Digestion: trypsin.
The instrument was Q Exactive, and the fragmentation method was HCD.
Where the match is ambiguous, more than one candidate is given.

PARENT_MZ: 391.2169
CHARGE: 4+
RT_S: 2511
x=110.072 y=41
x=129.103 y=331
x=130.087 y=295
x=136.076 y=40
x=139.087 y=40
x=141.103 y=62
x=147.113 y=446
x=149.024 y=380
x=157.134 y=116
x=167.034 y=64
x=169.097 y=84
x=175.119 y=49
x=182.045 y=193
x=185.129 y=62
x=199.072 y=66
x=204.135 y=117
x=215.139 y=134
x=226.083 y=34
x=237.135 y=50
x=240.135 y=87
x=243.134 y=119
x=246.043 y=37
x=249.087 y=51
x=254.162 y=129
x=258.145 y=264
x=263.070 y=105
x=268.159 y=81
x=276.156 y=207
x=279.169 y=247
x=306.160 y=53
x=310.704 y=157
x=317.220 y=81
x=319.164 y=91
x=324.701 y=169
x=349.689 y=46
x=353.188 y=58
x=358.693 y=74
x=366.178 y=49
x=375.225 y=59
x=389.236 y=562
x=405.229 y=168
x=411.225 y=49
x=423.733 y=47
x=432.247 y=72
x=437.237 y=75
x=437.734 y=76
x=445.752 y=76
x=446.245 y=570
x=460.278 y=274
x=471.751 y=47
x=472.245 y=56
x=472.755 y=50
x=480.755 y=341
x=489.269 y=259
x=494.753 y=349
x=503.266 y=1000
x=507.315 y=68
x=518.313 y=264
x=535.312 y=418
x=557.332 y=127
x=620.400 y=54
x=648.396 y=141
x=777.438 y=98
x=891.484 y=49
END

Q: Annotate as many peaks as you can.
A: y1 +K (147.113) | y2 +E (276.156) | y3 +L (389.236) | y4 +A (460.278) | y5 +P (557.332) | y5 2+ (279.169) | y11 4+ (306.160) | b2 +AI (185.129) | b5 +RGH (535.312) | b5 2+ (268.159) | b6 +L (648.396) | b6 2+ (324.701) | b7 +E (777.438) | b8 +N (891.484) | b8 2+ (446.245) | b9 2+ +N (503.266) | y1-H2O (129.103) | y1-NH3 (130.087) | y2-H2O (258.145) | b8-H2O 2+ (437.237) | b8-NH3 2+ (437.734) | b9-NH3 2+ (494.753) | a2 (157.134) | a5 (507.315) | a6 (620.400) | internal PA-CO (141.103) | internal PA (169.097) | internal LE-CO (215.139) | internal LE (243.134) | internal PALE (411.225) | immonium H (110.072)

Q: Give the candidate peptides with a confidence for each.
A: AIRGHLENNPALEK - 0.99